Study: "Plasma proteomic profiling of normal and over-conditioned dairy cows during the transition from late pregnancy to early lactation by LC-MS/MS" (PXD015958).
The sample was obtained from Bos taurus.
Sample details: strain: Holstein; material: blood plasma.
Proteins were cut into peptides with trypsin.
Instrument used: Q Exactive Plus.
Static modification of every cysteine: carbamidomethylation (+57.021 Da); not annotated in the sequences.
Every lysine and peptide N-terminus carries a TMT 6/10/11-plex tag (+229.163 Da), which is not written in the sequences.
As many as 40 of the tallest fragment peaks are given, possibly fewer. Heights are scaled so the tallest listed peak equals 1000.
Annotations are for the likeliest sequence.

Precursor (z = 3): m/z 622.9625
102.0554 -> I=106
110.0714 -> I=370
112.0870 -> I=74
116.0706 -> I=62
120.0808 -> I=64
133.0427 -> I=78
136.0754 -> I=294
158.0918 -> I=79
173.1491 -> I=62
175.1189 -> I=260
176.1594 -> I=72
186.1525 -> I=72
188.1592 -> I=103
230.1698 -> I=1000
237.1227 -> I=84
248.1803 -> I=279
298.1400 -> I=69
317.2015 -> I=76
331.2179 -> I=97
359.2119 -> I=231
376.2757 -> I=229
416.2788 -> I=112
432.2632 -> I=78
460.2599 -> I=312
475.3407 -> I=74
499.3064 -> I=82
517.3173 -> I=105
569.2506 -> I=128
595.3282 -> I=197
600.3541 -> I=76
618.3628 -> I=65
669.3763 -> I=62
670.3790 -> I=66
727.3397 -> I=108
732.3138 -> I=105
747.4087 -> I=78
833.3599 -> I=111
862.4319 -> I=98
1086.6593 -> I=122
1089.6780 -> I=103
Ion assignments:
* 175.1189 = y1
* 569.2506 = y4
* 732.3138 = y5
* 833.3599 = y6
* 317.2015 = b1
* 517.3173 = b3
* 618.3628 = b4
* 747.4087 = b5
* 862.4319 = b6
* 158.0918 = y1-NH3
* 499.3064 = b3-H2O
* 600.3541 = b4-H2O
* 102.0554 = immonium E
* 112.0870 = immonium R-NH3
* 133.0427 = immonium C(cam)
* 136.0754 = immonium Y
* 230.1698 = intact tag
Peptide call: SVTTEDTATYYCAR - very high, 99%
Elemental formula: C76[13C]4H124N19[15N]O29S | Calculated monoisotopic mass: 1865.8668 Da | Share of listed intensity explained: 48% | Backbone bonds with an ion: 9 of 13 | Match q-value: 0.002 | Organism: Bos taurus | Neutral mass: 1865.866 Da | Cleavage: one end was not made by the enzyme | Stretches of unproven order: V2-T3, T7-A8, Y11-A13